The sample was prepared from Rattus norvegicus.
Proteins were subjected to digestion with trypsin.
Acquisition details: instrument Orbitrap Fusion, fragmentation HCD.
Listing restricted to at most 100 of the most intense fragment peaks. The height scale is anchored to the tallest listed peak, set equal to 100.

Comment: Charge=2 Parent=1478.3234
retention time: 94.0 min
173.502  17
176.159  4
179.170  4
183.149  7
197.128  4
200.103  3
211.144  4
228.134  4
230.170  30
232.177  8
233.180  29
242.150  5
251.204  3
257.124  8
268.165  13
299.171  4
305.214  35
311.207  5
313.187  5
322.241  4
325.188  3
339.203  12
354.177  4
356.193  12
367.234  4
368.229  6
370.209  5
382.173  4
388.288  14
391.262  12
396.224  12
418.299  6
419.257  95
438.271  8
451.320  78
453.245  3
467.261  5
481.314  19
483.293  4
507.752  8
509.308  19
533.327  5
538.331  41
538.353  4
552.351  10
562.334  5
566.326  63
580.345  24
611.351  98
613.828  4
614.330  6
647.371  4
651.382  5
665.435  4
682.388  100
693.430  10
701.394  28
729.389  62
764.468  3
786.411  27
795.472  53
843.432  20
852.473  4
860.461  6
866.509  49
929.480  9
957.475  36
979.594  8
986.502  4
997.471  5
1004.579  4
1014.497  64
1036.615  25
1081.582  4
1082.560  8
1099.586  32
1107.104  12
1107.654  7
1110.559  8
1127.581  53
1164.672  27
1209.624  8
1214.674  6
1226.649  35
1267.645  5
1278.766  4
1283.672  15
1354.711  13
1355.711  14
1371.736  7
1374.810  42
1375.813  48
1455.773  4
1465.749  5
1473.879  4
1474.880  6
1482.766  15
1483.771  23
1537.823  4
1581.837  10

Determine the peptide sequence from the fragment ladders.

The precursor's neutral mass is 2954.632 Da, given m/z 1478.3234 and charge 2+.

y-ion ladder, read starting at the C-terminus, from H2O plus a proton (19.018):
y1 451.320: +432.302 = K(+304.21)
y2 611.351: +160.031 = C(+57.02)
y3 682.388: +71.037 = A
y4 795.472: +113.084 = L/I
y5 866.509: +71.037 = A
y6 979.594: +113.085 = L/I
y7 1036.615: +57.021 = G
y8 1107.654: +71.039 = A
y9 1164.672: +57.018 = G
y11 1374.810: +210.138 = possibly L/I + P (order not shown)
y12 1473.879: +99.069 = V
From the last y ion to the intact peptide (MH+): 1481.76 = an unread stretch

b ions: N-terminus first, starting mass one proton (1.007):
b1 419.257: +418.250 = N with the terminal +304.21
b2 566.326: +147.069 = F
b3 729.389: +163.063 = Y
b4 786.411: +57.022 = G
b5 843.432: +57.021 = G
b6 957.475: +114.043 = N
b7 1014.497: +57.022 = G
b8 1127.581: +113.084 = L/I
b9 1226.649: +99.068 = V
b10 1283.672: +57.023 = G
b11 1354.711: +71.039 = A
b12 1482.766: +128.055 = Q
b13 1581.837: +99.071 = V

So far the sequence reads (tmtpro)-NFYGGNGLVGAQV<gap 210.138>GAGLALAC(cam)K(tmtpro), with masses in place of the unread parts. Mass does not tell L from I, so L stands for either.

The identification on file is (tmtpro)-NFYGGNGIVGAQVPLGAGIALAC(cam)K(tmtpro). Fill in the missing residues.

210.138 = PL (calculated 210.137)
Peptide mass: 2954.630 Da (calculated).

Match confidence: 99%
Fragment assignments: 183.149 internal-PL-CO, 197.128 internal-VP, 200.103 internal-AQ, 211.144 internal-PL, 228.134 internal-QV, 242.150 internal-LGA, 257.124 internal-GAQ, 268.165 internal-PLG, 299.171 internal-AQV, 305.214 whole tag, 313.187 internal-AGIA, 325.188 internal-QVP, 339.203 internal-PLGA, 356.193 internal-VGAQ, 367.234 internal-VPLG, 391.262 a1, 396.224 internal-AQVP, 419.257 b1, 438.271 internal-QVPL, 451.320 y1, 509.308 internal-PLGAGI, 538.331 a2, 566.326 b2, 611.351 y2, 682.388 y3, 701.394 a3, 729.389 b3, 786.411 b4, 795.472 y4, 843.432 b5, 866.509 y5, 929.480 a6, 957.475 b6, 979.594 y6, 986.502 a7, 997.471 b7-NH3, 1014.497 b7, 1036.615 y7, 1099.586 a8, 1107.654 y8, 1110.559 b8-NH3, 1127.581 b8, 1164.672 y9, 1209.624 b9-NH3, 1226.649 b9, 1283.672 b10, 1354.711 b11, 1355.711 b11 M+1, 1374.810 y11, 1375.813 y11 M+1, 1465.749 b12-NH3, 1473.879 y12, 1474.880 y12 M+1, 1482.766 b12, 1483.771 b12 M+1, 1581.837 b13